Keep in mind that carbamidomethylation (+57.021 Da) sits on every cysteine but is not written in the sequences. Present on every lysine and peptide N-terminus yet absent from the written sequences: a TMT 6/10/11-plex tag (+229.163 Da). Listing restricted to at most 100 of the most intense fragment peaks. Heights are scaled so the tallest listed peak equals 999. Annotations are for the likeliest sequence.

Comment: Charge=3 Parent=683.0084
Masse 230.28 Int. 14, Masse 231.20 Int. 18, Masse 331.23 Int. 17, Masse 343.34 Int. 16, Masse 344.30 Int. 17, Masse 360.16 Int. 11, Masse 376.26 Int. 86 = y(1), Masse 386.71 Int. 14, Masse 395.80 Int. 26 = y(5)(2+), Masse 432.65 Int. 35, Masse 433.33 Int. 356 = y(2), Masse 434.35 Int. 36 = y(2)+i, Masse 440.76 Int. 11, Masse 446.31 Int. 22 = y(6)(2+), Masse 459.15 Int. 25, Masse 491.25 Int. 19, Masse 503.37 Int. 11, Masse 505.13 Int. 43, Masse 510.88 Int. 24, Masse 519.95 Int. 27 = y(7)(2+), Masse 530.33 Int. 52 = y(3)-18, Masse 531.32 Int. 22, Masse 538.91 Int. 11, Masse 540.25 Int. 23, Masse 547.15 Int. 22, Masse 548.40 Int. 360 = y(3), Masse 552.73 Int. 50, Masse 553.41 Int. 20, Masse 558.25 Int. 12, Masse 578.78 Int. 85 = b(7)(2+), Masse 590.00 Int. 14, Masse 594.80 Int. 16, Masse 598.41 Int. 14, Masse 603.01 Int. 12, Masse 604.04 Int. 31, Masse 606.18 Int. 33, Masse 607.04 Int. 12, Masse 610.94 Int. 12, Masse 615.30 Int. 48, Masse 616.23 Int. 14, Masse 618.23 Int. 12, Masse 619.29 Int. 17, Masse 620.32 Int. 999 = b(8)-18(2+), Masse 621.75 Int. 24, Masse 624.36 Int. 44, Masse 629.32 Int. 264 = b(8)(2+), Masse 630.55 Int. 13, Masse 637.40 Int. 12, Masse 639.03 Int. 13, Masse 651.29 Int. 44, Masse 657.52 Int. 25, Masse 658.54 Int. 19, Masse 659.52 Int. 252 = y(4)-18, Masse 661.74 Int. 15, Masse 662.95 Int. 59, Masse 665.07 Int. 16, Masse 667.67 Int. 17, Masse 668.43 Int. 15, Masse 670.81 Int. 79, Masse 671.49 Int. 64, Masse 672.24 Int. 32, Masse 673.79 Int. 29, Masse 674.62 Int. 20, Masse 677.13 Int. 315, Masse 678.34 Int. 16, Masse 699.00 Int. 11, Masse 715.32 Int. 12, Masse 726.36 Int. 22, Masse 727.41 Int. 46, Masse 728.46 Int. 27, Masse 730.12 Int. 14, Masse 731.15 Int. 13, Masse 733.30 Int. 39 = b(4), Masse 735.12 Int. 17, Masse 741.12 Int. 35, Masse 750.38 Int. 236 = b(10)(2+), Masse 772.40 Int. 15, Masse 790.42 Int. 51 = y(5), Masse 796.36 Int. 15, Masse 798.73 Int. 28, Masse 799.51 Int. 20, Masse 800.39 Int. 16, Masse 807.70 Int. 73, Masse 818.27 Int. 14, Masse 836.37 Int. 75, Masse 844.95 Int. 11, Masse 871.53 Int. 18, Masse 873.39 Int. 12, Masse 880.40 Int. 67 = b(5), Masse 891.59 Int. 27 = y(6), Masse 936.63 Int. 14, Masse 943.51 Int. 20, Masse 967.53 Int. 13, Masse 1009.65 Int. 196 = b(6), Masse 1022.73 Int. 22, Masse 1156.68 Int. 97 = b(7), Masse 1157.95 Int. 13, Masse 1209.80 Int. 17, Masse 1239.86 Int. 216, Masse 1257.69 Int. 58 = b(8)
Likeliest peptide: EMQDFEFTIEDGK [very strong, 99%]
Molecular formula: C85[13C]8H141N17[15N]2O30S; Precursor error: +0.6 ppm; Cleavages seen: 8 of 12; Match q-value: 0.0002; Species: Paratrimastix pyriformis; Order not shown by the fragments: E1-D4, I9-E10

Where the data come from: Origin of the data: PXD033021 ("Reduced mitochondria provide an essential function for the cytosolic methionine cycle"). Sample origin: Paratrimastix pyriformis. Recorded for this sample: material: cells; tmt channels: differential centrifugation subcellular fractions (LOPIT). The enzyme used for digestion was trypsin. The fragmentation method was CID, and the measurements were made on Orbitrap Fusion. Fragment m/z values are accurate only to about 0.5.